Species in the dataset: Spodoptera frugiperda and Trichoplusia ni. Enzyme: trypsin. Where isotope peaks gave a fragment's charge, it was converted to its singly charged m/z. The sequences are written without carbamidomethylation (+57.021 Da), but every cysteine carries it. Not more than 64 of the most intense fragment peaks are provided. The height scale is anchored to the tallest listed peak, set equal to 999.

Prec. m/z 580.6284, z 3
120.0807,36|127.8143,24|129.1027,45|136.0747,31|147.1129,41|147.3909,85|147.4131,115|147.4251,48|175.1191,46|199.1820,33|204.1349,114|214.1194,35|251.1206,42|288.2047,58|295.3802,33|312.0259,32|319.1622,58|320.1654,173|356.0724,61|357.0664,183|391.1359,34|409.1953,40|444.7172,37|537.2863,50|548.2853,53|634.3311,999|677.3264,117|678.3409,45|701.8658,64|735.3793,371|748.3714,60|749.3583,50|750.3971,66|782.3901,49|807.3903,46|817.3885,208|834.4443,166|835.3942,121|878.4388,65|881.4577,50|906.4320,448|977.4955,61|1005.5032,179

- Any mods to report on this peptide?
  Negative.

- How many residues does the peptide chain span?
  It contains 15 residues.

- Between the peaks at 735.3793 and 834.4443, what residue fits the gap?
  Taking the difference yields 99.0650, in agreement with valine (V), residue mass 99.0684.

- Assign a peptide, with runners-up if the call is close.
  RLDYEASAVTPQSFR [very high, 99%]

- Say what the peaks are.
  imm. F = 120.08, imm. Y = 136.07, y1 = 175.12, b7-H2O^2 = 409.20, b8-H2O^2 = 444.72, b4 = 548.29, y5 = 634.33, b5 = 677.33, y12^2 = 678.34, y6 = 735.38, b6 = 748.37, b7-H2O = 817.39, y7 = 834.44, b7 = 835.39, a8 = 878.44, b8 = 906.43, b9 = 1005.50

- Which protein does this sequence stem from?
  non-specific serine/threonine protein kinase (LOC118263114, A0A2H1VJY5, Spodoptera frugiperda), residues 130 to 144 (shared; other genes: 1).

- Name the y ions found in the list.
  y1, y5, y6, y7 and y12.

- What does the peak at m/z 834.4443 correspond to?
  m/z 834.4443 is y7: the last 7 residues (VTPQSFR), charge 1+.

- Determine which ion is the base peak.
  The peak at m/z 634.3311 belongs to y5, i.e. the last 5 residues (PQSFR), charge 1+.